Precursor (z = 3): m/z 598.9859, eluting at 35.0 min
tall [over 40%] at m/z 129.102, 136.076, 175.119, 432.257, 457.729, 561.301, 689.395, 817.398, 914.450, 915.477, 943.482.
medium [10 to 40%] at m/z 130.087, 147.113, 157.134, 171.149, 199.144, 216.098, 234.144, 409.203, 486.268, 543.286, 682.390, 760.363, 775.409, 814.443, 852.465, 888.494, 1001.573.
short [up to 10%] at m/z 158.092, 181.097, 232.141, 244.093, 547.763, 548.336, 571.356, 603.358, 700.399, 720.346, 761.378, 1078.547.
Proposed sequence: VRETITNEYKETVGR
Est. probability: 0.99
Modifications: none
Calculated monoisotopic mass: 1793.9272 Da
Error: +4.8 ppm
Share of listed intensity explained: 48%
Bonds covered: 9 of 14
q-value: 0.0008
Measured neutral mass: 1793.936 Da
Peaks accounted for:
y5	561.30
Imm-Y	136.08
y1	175.12
y6	689.40
b8	943.48
y4	432.26
b7	814.44
y7	852.47
b4	486.27
y5-H2O	543.29
internal TN	216.10
b6-H2O	682.39
internal NE	244.09
b6	700.40
y13-H2O²⁺	761.38
y1-NH3	158.09
y2	232.14

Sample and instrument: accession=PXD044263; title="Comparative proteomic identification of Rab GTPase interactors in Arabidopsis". Taxonomy: Arabidopsis thaliana. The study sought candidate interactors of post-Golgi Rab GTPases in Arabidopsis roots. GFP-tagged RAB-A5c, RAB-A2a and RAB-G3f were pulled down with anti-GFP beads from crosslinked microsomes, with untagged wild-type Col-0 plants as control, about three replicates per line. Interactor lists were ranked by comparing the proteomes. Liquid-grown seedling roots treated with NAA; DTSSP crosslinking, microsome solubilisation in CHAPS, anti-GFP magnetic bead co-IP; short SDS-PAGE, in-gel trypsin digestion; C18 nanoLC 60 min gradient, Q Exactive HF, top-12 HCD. The sample: strain: Col-0; material: roots; treatment: naphthyl acetic acid; dose: 5 µM; time: 3 days after treatment (17 days growth); medium: 0.3x Murashige and Skoog, 1% sucrose, liquid; extract: anti-GFP co-immunoprecipitation of crosslinked microsomes. Proteolysis: trypsin.